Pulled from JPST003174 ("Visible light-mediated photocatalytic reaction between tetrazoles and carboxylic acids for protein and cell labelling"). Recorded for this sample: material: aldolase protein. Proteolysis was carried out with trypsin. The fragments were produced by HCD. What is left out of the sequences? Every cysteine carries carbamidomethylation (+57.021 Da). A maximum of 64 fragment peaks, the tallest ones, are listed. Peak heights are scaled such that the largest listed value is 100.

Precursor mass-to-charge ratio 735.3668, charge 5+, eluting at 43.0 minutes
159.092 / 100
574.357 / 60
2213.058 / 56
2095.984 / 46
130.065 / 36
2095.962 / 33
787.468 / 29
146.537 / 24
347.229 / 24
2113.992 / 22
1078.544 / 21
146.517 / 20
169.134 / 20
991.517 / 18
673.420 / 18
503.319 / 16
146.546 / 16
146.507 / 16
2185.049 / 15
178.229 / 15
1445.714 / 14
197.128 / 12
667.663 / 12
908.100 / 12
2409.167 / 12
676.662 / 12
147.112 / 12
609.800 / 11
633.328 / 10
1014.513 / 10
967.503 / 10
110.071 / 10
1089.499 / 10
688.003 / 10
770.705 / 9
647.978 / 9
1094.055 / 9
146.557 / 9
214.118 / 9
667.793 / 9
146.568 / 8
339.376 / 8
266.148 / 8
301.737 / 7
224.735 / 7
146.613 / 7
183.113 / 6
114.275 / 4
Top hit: LGVHALSCHGWILGEHGDSSVPVWSGM(+15.99)NVAGVSLK
Estimated probability: 90%
Also possible: nothing close
Modifications: oxidation on M27
Calculated mass: 3671.7977 Da
Precursor error: -0.0 ppm
Explained intensity: 60%
Cleavages seen: 13 of 34
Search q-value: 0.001
Measured neutral mass: 3671.798 Da
Residues whose order the peaks leave open: L1-W11, I12-S20, G26-M27, G31-V32, S33-L34
What each peak is:
imm. H 110.071
y1 147.112
imm. W 159.092
internal VP-CO 169.134
internal VP 197.128
internal NV 214.118
y3 347.229
y5 503.319
y6 574.357
b11++ 609.800
y7 673.420
b22+++ 770.705
y8 787.468
y10 991.517
y11 1078.544
b20-H2O 2095.984
b20 2113.992
a21 2185.049
b21 2213.058
b23 2409.167